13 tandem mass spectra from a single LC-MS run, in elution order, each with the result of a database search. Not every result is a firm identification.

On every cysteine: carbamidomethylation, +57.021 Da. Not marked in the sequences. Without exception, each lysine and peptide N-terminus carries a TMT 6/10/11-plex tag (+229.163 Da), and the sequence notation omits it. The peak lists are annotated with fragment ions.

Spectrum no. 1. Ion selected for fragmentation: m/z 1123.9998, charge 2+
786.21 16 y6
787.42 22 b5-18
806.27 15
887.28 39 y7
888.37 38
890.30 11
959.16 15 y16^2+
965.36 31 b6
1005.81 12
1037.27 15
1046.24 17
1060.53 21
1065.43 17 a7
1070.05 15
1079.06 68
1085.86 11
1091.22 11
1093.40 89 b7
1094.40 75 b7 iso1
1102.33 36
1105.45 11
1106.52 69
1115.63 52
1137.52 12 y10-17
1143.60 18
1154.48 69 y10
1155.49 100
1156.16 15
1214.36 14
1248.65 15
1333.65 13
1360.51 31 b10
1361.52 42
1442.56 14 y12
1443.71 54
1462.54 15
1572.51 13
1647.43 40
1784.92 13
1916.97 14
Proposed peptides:
1. TGQCECQPGITGQHCER - 90%
Modified residues: only the fixed ones
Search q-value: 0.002

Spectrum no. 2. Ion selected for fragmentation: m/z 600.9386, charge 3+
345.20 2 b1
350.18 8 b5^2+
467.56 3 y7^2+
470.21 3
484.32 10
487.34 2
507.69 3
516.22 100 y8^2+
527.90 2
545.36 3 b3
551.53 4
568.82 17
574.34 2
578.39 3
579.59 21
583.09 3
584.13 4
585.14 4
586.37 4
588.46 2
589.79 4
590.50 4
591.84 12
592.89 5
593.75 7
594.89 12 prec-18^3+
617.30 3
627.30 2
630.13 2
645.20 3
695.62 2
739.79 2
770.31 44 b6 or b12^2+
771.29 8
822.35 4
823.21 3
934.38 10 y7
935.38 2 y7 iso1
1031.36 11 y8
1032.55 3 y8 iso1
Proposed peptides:
1. DEAGPAPPCMM(ox)HSR - 50%
2. DEAGPAPPCM(ox)MHSR - 40%

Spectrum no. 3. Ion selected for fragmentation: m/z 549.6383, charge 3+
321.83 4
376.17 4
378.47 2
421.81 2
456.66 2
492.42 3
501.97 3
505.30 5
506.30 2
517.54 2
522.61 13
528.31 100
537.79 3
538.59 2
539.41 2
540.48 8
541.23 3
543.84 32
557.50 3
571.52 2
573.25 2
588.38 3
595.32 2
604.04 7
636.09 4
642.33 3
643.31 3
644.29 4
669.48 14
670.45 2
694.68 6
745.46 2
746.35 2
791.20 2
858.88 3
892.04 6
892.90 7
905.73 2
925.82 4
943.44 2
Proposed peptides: unidentified

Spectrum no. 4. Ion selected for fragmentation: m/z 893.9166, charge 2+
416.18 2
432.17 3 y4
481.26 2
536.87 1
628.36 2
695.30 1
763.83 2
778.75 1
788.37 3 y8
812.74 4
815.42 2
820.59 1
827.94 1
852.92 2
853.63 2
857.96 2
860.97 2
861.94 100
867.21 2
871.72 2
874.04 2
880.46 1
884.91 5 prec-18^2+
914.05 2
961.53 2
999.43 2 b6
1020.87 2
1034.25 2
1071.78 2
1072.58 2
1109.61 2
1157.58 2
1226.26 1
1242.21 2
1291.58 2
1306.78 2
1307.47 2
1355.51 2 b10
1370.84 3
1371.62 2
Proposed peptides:
1. WSGYM(ox)EGAVEAGER - 90%
Modified residues: oxidation on M5
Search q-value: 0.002

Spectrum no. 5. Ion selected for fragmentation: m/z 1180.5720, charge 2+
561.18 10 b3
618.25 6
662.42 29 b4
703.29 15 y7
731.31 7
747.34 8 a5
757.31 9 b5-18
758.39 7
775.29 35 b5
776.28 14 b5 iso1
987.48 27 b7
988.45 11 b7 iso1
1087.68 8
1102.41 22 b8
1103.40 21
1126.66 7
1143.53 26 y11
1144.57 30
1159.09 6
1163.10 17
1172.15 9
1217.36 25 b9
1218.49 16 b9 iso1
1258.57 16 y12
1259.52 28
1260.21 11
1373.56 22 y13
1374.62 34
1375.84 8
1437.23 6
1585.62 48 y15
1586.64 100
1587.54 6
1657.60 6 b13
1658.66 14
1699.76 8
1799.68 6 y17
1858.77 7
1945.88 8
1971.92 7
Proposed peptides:
1. CGNTIPDDDNQVVSLSPGSR - 90%
Modified residues: only the fixed ones
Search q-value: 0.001

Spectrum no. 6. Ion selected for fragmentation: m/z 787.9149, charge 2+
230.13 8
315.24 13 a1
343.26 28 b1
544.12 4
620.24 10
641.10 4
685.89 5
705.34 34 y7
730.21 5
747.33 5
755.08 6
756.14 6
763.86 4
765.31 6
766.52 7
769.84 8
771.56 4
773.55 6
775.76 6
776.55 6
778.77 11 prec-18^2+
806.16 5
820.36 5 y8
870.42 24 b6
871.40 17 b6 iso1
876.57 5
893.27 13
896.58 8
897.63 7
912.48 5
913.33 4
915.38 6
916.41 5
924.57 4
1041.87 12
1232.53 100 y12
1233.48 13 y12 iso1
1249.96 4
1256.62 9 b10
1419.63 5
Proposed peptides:
1. IPSVEDSLGEGSR - 90%
Modified residues: only the fixed ones
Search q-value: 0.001

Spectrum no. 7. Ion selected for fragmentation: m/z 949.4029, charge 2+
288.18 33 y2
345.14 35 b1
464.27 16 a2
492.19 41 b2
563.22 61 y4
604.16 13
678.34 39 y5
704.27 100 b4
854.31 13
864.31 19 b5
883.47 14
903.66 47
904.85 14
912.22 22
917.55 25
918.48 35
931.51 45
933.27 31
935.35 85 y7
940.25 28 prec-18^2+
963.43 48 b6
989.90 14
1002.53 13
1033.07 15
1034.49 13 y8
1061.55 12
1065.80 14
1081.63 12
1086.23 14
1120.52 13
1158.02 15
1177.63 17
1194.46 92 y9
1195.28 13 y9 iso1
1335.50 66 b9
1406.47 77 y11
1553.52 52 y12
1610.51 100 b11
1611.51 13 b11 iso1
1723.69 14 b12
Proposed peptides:
1. DFPDCVPCDCDLR - 90%
Modified residues: only the fixed ones
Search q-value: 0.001

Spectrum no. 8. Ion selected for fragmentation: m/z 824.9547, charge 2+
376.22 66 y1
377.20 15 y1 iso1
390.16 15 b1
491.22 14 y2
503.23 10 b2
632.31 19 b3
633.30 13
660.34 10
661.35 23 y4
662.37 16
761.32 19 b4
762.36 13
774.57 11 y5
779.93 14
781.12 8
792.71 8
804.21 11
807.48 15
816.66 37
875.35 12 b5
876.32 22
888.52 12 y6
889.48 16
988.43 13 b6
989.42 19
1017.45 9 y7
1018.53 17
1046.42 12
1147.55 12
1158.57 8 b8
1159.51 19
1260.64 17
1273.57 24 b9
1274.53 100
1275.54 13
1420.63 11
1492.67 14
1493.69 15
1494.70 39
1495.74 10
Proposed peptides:
1. CLEENLGIDK - 99%
Modified residues: only the fixed ones
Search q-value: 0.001

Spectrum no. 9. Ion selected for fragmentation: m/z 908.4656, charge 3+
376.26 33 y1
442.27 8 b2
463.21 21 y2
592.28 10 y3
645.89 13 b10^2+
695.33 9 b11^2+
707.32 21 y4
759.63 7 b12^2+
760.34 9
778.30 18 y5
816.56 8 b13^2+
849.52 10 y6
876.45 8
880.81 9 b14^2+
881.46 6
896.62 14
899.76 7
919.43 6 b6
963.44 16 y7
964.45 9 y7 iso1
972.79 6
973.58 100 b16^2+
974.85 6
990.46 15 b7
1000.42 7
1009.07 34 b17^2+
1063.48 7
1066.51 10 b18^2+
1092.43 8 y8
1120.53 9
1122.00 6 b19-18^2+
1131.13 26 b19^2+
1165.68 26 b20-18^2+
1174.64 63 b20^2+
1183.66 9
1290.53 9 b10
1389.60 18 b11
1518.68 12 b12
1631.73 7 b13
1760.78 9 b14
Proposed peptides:
1. LVTM(ox)QTAGNEVELENAADESK - 99%
Modified residues: oxidation on M4
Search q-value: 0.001

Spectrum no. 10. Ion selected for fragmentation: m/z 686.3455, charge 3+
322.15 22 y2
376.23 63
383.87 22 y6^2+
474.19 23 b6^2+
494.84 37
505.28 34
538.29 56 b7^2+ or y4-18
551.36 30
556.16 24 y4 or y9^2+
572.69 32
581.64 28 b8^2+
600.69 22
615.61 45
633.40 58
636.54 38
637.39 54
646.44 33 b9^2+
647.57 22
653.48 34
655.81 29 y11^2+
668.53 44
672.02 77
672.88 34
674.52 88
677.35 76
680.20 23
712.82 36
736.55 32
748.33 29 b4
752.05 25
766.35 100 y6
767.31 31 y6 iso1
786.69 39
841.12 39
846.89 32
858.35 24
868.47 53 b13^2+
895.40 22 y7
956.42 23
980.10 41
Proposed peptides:
1. EPYEAQQSEPIAYFR - 90%
Modified residues: only the fixed ones
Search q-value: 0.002

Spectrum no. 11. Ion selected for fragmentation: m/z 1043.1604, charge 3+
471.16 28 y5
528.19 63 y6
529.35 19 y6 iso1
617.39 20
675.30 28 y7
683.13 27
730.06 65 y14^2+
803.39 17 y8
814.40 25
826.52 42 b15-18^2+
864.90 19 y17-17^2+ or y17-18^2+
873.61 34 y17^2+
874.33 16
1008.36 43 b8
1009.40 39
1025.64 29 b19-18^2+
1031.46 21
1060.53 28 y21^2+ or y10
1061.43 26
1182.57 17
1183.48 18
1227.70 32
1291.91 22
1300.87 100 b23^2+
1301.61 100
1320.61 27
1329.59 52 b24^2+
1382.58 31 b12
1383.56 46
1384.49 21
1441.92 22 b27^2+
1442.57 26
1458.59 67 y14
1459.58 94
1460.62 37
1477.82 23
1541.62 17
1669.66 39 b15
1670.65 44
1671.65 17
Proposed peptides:
1. GESFDSGVSSSIGTEPDSVEQQFGPGAAR - 90%
Modified residues: only the fixed ones
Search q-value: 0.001

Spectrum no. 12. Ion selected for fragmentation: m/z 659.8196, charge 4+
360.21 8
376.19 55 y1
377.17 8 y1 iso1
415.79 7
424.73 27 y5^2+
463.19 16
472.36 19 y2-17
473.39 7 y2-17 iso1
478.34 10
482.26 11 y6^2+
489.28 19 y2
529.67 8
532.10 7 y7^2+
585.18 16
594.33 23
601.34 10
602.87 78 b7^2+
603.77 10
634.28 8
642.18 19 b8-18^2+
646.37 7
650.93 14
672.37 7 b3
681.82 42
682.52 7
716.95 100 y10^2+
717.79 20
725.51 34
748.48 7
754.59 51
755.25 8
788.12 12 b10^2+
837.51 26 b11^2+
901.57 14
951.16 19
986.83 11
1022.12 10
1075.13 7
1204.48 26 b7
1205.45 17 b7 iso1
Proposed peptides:
1. QWQCDQEPCLVDPDM(ox)IK - 99%
Modified residues: oxidation on M15
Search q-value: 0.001

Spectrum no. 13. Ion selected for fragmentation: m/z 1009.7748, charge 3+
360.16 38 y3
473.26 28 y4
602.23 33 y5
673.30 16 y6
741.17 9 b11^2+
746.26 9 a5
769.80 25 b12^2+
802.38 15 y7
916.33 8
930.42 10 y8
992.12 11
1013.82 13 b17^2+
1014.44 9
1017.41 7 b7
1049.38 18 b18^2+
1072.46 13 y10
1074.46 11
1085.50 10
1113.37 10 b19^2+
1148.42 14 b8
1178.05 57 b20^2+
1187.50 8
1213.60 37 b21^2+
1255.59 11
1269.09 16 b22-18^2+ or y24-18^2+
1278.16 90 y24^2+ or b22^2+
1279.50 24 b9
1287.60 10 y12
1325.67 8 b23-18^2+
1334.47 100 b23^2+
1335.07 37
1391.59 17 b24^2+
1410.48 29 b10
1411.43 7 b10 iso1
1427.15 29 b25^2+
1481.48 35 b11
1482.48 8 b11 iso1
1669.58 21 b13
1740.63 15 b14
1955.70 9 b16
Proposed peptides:
1. QDDADQDMMMAGMASQAAQEAEINAR - 99%
Modified residues: only the fixed ones
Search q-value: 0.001

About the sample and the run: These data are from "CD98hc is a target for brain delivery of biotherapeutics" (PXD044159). The sample was prepared from Homo sapiens. Digestion protease: trypsin. Fragmentation was carried out by CID, with Orbitrap Fusion as the instrument. Fragments were measured at unit resolution, so match them within 0.5 m/z.